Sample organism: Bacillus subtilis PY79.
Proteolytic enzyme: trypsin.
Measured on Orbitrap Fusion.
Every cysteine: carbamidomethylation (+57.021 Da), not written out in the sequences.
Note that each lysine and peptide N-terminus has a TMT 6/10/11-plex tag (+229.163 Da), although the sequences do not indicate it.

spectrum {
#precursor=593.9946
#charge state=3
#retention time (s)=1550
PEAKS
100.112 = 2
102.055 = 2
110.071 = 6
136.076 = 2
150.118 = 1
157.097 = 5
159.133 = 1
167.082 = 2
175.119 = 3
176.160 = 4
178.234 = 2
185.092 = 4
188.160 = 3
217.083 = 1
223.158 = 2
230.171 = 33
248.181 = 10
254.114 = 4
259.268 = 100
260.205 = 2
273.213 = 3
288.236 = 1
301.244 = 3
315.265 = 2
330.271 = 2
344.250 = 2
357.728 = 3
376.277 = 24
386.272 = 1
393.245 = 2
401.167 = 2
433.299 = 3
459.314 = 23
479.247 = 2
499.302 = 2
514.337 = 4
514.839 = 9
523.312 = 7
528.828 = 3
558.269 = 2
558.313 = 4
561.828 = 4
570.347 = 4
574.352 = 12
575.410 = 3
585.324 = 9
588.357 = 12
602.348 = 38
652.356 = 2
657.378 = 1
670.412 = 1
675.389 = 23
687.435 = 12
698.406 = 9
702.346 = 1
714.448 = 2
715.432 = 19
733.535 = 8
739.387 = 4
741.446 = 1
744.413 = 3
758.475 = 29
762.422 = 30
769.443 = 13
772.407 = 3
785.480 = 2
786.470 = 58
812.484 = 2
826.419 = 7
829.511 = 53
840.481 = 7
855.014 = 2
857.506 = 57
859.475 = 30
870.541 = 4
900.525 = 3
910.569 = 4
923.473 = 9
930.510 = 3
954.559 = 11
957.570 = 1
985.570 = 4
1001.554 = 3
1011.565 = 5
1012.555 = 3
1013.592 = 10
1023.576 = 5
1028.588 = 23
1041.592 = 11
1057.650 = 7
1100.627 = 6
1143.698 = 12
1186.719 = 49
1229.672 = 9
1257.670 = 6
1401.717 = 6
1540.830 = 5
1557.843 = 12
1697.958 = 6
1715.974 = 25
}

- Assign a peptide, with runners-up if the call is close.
  RSEIAAPSSEM[+15.9949]K
Assignment confidence: 0.99

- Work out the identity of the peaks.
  {"102.055": "E immonium", "230.171": "whole tag", "376.277": "y1", "386.272": "b1", "401.167": "internal-PSSE", "459.314": "y2-CH4SO", "523.312": "y2", "574.352": "a3", "585.324": "b3-NH3", "588.357": "y3-CH4SO", "602.348": "b3", "652.356": "y3", "675.389": "y4-CH4SO", "687.435": "a4", "698.406": "b4-NH3", "715.432": "b4", "739.387": "y4", "758.475": "a5", "762.422": "y5-CH4SO", "769.443": "b5-NH3", "786.470": "b5", "826.419": "y5", "829.511": "a6", "840.481": "b6-NH3", "857.506": "b6", "859.475": "y6-CH4SO", "923.473": "y6", "930.510": "y7-CH4SO", "954.559": "b7", "1001.554": "y8-CH4SO", "1013.592": "a8", "1023.576": "b8-H2O", "1041.592": "b8", "1229.672": "a10", "1257.670": "b10"}

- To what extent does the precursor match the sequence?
  +1.0 ppm, based on a calculated m/z of 593.9940.

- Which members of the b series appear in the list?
  b1, b3, b4, b5, b6, b7, b8 and b10.

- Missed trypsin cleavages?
  The enzyme failed to cut after R1, giving a count of 1.

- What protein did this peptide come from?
  Alkaline phosphatase synthesis transcriptional regulatory protein PhoP (phoP, P13792), residues 120 to 131.